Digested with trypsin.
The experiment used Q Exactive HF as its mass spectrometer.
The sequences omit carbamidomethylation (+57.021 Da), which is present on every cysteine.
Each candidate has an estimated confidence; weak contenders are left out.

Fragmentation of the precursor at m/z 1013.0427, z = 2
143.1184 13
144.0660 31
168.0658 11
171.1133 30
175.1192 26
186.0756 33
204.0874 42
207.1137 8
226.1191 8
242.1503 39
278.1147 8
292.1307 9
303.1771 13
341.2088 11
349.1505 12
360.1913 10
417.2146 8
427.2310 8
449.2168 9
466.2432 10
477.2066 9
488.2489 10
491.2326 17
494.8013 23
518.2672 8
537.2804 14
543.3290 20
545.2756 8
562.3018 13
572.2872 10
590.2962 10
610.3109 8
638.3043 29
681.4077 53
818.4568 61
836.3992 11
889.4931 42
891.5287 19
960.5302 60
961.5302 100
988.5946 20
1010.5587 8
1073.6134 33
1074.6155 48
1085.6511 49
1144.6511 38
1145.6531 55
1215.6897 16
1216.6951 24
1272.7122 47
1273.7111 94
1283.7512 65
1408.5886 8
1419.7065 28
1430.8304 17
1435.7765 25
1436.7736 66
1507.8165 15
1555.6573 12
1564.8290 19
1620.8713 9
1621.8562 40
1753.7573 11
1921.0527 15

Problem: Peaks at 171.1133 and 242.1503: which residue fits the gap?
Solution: That is a gap of 71.0370, so it matches alanine (A) (residue mass 71.0371).

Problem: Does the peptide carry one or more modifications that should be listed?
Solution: Negative.

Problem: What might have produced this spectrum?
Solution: {"GLAYGGAYGAALAAPALAYGAR": 0.99}

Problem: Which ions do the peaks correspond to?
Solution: 143.1184 -> a2 | 171.1133 -> b2 | 175.1192 -> y1 | 242.1503 -> b3 | 278.1147 -> YGG internal | 292.1307 -> AYG internal | 303.1771 -> y3 | 349.1505 -> AYGG internal | 449.2168 -> y4-NH3 | 466.2432 -> y4 | 537.2804 -> y5 | 562.3018 -> a7 | 572.2872 -> b7-H2O | 590.2962 -> b7 | 818.4568 -> y8 | 889.4931 -> y9 | 960.5302 -> y10 | 1073.6134 -> y11 | 1144.6511 -> y12 | 1215.6897 -> y13 | 1216.6951 -> y13 13C | 1272.7122 -> y14 | 1435.7765 -> y15

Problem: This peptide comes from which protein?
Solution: Cuticle protein 21.3 (P82167, Locusta migratoria), residues 142 to 163.